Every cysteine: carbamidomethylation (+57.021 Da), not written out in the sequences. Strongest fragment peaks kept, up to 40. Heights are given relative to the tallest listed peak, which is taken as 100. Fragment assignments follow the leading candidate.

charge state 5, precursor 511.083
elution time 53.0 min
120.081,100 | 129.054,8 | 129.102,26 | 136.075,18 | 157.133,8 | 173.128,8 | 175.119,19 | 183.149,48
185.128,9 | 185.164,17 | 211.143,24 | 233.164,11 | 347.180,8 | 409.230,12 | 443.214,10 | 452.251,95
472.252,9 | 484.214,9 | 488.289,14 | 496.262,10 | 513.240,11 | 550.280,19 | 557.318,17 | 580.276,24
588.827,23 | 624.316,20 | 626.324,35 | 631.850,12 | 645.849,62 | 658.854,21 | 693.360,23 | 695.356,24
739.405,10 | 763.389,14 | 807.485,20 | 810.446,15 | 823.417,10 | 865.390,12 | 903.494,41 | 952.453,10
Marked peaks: F immonium = 120.08; a2 = 157.13; y1 = 175.12; int PI-CO = 183.15; b2 = 185.13; int PI = 211.14; y5^2 = 347.18; y3 = 443.21; y7^2 = 452.25; int NFPI = 472.25; int PSANN = 484.21; y9^2 = 557.32; y4 = 580.28; b11^2 = 588.83; b12^2 = 645.85; y5 = 693.36; b7 = 807.49; y7 = 903.49
Matches:
* LAIKPFHPSANNFPIPLLHMHR via the M+1 peak, probability 0.90
Modified residues: none; Theoretical neutral mass: 2549.3842 Da; Bond coverage: 10 of 21; Taxon: Homo sapiens; Neutral mass: 2550.379 Da (M+1 peak); Residues the ladder does not order: L1-A2, I3-H7, P8-N11, P14-I15, P16-L17, M20-H21

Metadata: The sample material stems from Homo sapiens. The digest was prepared with trypsin. Fragmentation = HCD.